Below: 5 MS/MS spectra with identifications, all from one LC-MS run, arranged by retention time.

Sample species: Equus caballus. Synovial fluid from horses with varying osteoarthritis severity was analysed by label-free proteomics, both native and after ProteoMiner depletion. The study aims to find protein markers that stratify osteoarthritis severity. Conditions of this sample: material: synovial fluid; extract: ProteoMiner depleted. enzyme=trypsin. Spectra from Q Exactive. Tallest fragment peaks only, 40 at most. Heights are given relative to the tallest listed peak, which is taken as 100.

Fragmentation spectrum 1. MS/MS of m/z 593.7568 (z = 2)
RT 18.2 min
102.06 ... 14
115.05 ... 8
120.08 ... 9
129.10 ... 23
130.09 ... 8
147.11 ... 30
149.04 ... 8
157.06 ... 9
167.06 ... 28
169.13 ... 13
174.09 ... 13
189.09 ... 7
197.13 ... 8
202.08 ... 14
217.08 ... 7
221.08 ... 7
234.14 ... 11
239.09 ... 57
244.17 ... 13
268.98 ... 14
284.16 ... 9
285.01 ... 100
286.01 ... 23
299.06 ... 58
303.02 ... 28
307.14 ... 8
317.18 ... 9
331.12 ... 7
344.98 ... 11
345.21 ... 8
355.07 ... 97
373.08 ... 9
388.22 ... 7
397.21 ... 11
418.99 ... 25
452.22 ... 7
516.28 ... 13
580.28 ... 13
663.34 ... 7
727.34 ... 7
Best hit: NSEEFGAAM[Oxidation]SK (high, 99%)
Theoretical neutral mass: 1185.4972 Da
Annotation: 147.11 -> y1; 129.10 -> y1-H2O; 102.06 -> imm(E); 202.08 -> b2; 516.28 -> y6-CH4SO; 580.28 -> y6; 174.09 -> a2; 234.14 -> y2; 317.18 -> y3-CH4SO; 120.08 -> imm(F); 130.09 -> y1-NH3; 388.22 -> y4-CH4SO; 452.22 -> y4; 331.12 -> b3; 663.34 -> y7-CH4SO; 727.34 -> y7

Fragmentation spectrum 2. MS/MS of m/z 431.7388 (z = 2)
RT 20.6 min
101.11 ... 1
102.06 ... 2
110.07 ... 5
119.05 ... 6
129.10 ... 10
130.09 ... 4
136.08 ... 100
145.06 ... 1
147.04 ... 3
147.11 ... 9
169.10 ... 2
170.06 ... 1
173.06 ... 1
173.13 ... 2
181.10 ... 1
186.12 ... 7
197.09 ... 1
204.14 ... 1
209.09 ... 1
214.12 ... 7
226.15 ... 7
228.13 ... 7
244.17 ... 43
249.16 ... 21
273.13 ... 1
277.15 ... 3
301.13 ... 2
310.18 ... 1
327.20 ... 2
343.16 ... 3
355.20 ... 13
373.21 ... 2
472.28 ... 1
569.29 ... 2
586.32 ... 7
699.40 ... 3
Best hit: YLNVEPK (high, 99%)
Theoretical neutral mass: 861.4596 Da
Annotation: 136.08 -> imm(Y); 244.17 -> y2; 249.16 -> a2; 355.20 -> y3-H2O; 129.10 -> y1-H2O; 147.11 -> y1; 186.12 -> NV-CO internal; 214.12 -> NV internal; 226.15 -> y2-H2O; 228.13 -> LN internal; 586.32 -> y5; 130.09 -> y1-NH3; 699.40 -> y6; 343.16 -> NVE internal; 277.15 -> b2; 569.29 -> y5-NH3; 373.21 -> y3; 102.06 -> imm(E); 327.20 -> LNV internal; 472.28 -> y4; 101.11 -> imm(K)

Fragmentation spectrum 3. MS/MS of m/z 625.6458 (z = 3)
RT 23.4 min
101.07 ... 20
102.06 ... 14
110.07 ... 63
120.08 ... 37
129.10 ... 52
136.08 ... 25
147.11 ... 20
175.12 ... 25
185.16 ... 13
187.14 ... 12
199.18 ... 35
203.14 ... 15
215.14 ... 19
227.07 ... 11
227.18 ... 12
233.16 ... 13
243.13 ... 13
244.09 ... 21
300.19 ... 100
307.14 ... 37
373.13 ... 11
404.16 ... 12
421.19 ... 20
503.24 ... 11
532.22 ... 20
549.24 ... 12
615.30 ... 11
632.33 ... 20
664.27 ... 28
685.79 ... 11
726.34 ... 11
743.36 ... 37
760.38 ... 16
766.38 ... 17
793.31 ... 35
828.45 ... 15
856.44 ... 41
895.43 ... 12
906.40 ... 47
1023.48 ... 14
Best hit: KLEEDQIILEDQNC[Carbamidomethyl]K (high, 99%)
Theoretical neutral mass: 1873.9091 Da
Annotation: 129.10 -> y1-H2O; 906.40 -> y7; 856.44 -> b7; 307.14 -> y2; 743.36 -> b6; 793.31 -> y6; 664.27 -> y5; 147.11 -> y1; 532.22 -> y4-NH3; 421.19 -> y3; 101.07 -> imm(Q); 828.45 -> a7; 102.06 -> imm(E); 404.16 -> y3-NH3; 549.24 -> y4; 726.34 -> b6-NH3; 615.30 -> b5; 373.13 -> EDQ internal

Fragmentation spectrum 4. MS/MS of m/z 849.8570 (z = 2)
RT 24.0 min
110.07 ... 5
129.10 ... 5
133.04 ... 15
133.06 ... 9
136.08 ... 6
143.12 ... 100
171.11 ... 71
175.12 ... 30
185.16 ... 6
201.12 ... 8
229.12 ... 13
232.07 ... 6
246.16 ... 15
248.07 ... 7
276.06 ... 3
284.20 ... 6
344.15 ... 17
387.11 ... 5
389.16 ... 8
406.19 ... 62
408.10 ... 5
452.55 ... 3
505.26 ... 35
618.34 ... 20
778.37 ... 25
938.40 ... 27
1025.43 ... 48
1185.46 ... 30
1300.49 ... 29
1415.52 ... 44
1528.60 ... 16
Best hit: AVLDDC[Carbamidomethyl]SC[Carbamidomethyl]C[Carbamidomethyl]LVC[Carbamidomethyl]AR (high, 99%)
Theoretical neutral mass: 1697.6994 Da
Annotation: 143.12 -> a2; 171.11 -> b2; 406.19 -> y3; 1025.43 -> y8; 1415.52 -> y11; 505.26 -> y4; 1185.46 -> y9; 175.12 -> y1; 1300.49 -> y10; 938.40 -> y7; 778.37 -> y6; 618.34 -> y5; 344.15 -> LDD internal; 1528.60 -> y12; 133.04 -> imm(C(cam)); 246.16 -> y2; 229.12 -> LD internal; 201.12 -> LD-CO internal; 389.16 -> y3-NH3; 248.07 -> C[Carbamidomethyl]S internal; 284.20 -> b3; 232.07 -> C[Carbamidomethyl]A internal; 408.10 -> C[Carbamidomethyl]SC[Carbamidomethyl] internal; 276.06 -> DC[Carbamidomethyl] internal

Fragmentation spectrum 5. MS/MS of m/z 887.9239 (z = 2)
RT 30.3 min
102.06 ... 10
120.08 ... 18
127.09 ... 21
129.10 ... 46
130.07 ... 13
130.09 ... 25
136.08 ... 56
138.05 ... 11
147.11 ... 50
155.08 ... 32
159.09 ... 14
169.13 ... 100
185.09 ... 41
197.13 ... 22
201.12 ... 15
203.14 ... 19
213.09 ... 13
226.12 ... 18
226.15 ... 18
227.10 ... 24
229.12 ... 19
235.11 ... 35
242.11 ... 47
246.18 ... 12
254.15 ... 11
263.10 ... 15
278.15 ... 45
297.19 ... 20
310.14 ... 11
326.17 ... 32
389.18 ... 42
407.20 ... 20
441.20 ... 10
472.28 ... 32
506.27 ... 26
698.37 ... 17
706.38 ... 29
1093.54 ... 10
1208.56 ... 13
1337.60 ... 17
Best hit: [Acetyl]-AAGPVEDNC[Carbamidomethyl]ISLVEMK (high, 99%)
Theoretical neutral mass: 1773.8277 Da
Annotation: 147.11 -> y1; 242.11 -> b3; 129.10 -> y1-H2O; 278.15 -> y2; 389.18 -> y3-H2O; 185.09 -> b2; 326.17 -> PVE internal; 706.38 -> y6; 506.27 -> y4; 130.09 -> y1-NH3; 407.20 -> y3; 226.12 -> AGP internal; 1337.60 -> y11; 1208.56 -> y10; 254.15 -> GPV internal; 441.20 -> PVED internal; 102.06 -> imm(E); 1093.54 -> y9